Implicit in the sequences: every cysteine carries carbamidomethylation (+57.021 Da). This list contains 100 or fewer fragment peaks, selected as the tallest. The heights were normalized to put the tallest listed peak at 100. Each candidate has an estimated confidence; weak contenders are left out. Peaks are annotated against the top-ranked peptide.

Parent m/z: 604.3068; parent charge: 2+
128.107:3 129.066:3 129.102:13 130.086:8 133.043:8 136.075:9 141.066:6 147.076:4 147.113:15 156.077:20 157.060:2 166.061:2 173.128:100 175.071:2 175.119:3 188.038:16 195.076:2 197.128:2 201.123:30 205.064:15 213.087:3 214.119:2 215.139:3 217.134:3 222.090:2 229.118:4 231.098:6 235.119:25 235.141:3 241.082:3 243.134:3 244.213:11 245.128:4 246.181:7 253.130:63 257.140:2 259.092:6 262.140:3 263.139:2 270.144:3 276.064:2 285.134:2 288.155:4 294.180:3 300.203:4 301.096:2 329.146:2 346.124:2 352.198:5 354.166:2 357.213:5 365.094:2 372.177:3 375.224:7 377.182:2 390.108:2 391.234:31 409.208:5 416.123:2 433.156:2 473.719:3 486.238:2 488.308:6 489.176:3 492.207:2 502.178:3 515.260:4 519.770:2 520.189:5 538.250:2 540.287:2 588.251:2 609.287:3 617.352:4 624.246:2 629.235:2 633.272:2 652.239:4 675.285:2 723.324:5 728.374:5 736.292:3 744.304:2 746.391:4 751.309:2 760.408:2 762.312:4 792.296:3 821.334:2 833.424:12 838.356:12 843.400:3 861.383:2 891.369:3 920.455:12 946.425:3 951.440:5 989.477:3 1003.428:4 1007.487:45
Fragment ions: 129.10 = y1-H2O | 130.09 = y1-NH3 | 147.11 = y1 | 173.13 = a2 | 201.12 = b2 | 246.18 = y2 | 270.14 = b3-H2O | 288.16 = b3 | 346.12 = int SEE | 357.21 = y3-H2O | 375.22 = y3 | 433.16 = int SSEE | 488.31 = y4 | 617.35 = y5 | 746.39 = y6 | 833.42 = y7 | 920.46 = y8 | 989.48 = y9-H2O | 1007.49 = y9
First choice: SLSSSEEIEVK, 99%
Calculated monoisotopic mass: 1206.5980 Da | Share of listed intensity explained: 40% | Bonds covered: 9 of 10 | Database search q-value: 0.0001 | Measured neutral mass: 1206.599 Da | Stretches of unproven order: S1-L2
Further peaks fit a co-eluting peptide: EEIDNAEFDK (2+), giving 259.09 = b2 | 262.14 = y2 | 372.18 = b3 | 409.21 = y3 | 538.25 = y4 | 609.29 = y5 | 838.36 = y7 | 951.44 = y8

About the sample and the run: Species sampled: Entamoeba histolytica HM-1:IMSS. Proteins were digested with trypsin. Source instrument: Orbitrap Fusion Lumos.